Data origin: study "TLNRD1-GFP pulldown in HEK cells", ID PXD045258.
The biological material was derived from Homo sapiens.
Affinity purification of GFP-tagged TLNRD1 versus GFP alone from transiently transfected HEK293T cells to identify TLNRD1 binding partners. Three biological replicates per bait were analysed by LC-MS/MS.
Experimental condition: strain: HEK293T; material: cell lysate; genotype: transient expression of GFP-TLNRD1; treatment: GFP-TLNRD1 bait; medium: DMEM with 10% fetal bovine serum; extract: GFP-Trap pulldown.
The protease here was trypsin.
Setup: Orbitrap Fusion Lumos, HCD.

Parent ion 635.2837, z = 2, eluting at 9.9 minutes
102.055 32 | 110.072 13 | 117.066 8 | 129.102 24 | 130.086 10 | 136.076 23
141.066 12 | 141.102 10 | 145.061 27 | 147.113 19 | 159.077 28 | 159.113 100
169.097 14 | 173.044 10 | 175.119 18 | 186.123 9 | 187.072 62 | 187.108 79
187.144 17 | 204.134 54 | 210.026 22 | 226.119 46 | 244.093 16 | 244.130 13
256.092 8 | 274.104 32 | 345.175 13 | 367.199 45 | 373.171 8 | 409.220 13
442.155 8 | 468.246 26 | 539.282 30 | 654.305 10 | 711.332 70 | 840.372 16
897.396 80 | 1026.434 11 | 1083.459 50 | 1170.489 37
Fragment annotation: 159.113: a2; 897.396: y9; 187.108: b2; 711.332: y7; 187.072: GE internal; 204.134: y2; 1083.459: y11; 226.119: b3-H2O; 367.199: y3; 1170.489: y12; 274.104: SGE internal; 102.055: imm E; 539.282: y5; 159.077: GE-CO internal; 145.061: SG internal; 468.246: y4; 129.102: y1-H2O; 136.076: imm Y; 147.113: y1; 244.093: GEG internal; 840.372: y8; 169.097: b2-H2O; 345.175: a4; 244.130: b3; 1026.434: y10; 130.086: y1-NH3; 654.305: y6; 186.123: y2-H2O; 373.171: b4; 117.066: SG-CO internal; 256.092: SGE-H2O internal
Proposed sequence: VSGEGEGDATYGK (prob. 99%)
Elemental formula: C52H80N14O23
Theoretical neutral mass: 1268.5521 Da
Cleavages seen: 12 of 12
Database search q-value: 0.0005
From protein: Green fluorescent protein (GFP, P42212)
Position in protein: 29-41
Taxon: Aequorea victoria
Observed mass: 1268.553 Da
Termini: one end was not made by the enzyme
Order taken from the database: none